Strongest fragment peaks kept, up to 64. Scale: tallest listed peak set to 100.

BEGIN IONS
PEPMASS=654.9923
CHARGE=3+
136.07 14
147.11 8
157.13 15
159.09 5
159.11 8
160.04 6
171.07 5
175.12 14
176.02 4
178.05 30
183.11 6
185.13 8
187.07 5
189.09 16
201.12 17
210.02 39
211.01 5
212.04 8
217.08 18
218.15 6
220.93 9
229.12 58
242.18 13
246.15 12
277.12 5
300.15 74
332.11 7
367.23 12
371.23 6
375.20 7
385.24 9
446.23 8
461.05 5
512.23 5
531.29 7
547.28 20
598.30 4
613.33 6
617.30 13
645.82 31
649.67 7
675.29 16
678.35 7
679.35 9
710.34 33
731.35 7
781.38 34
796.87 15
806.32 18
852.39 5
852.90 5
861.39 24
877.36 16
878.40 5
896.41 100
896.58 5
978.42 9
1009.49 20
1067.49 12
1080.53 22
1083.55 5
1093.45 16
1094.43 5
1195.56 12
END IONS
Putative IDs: {"LKEMEDEAAALREMQAK": "probable"}
Molecular formula: C81H139N23O29S2
Monoisotopic mass: 1961.9550 Da
Precursor mass error: +0.0 ppm
Intensity explained: 12%
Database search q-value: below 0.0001
Order not fixed by the main ion series: E5-Q15
Fragment assignments: 861.39 is y15++; 201.12 is y2-NH3; 796.87 is y14++; 617.30 is y16+++; 242.18 is b2; 147.11 is y1; 731.35 is y13++; 371.23 is b3; 218.15 is y2; 852.39 is y15-H2O++

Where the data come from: Source organism: Arabidopsis thaliana. Digestion: trypsin.